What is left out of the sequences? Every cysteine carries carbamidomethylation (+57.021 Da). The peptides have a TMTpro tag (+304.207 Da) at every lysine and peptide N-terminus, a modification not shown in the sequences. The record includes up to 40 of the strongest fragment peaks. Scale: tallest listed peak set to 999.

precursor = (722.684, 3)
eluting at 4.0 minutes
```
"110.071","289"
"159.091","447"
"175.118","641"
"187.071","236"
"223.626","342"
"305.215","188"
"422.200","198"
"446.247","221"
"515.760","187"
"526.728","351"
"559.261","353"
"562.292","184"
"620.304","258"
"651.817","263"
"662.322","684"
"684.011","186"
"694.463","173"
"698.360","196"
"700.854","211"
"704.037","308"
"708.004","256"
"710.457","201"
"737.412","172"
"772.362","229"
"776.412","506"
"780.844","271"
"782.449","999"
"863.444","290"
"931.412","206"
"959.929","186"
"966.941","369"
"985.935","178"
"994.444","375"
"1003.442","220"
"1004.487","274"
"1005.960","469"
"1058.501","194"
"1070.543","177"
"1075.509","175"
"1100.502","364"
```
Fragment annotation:
159.091,immonium W
175.118,y1
223.626,y3^2+
305.215,cleaved tag
446.247,y3
559.261,y10^2+
776.412,b4
863.444,b5
1003.442,y9-NH3
1100.502,y10-NH3
Peptide matches:
* LDNESWPSTAEADRDR, 90%
Molecular formula: C84[13C]7H141N25[15N]2O34; Theoretical neutral mass: 2165.0310 Da; Backbone bonds with an ion: 5 of 15; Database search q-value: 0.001; Measured neutral mass: 2165.030 Da; Order not fixed by the main ion series: L1-E4, P7-D13, R14-D15

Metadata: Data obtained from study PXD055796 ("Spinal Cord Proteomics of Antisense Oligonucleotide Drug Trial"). The specimen is from Homo sapiens. Enzyme: trypsin. The spectra come from Orbitrap Astral, and fragmentation was by HCD.